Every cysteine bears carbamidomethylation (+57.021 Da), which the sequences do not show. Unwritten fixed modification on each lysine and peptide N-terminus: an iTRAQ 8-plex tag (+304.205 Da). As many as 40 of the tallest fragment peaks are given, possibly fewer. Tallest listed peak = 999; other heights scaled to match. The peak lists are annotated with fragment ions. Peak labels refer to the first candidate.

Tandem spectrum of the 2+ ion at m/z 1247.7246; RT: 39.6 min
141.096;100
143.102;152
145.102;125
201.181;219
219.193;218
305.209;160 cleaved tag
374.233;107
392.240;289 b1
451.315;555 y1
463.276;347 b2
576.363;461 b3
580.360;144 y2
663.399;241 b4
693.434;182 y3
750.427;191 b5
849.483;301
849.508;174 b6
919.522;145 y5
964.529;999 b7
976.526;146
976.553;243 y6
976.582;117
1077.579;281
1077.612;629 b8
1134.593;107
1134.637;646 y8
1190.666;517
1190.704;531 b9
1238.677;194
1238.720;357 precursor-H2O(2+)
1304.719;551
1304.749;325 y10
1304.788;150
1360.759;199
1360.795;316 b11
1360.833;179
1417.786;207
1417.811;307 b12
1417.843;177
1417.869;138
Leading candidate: SALSSVDIIGLGTGPELEK
Confidence: very strong
Modifications: only the fixed ones
Theoretical neutral mass: 2493.4151 Da
Precursor error: +7.8 ppm
Bonds covered: 16 of 18
Neutral mass: 2493.435 Da

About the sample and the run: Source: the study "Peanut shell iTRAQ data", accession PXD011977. This sample is of Arachis hypogaea origin. The sample: run type: fraction series; material: shell; extract: high-pH reversed-phase peptide fraction; itraq channels: mixed treatment conditions. Digestion: trypsin. Spectra were acquired on TripleTOF 5600.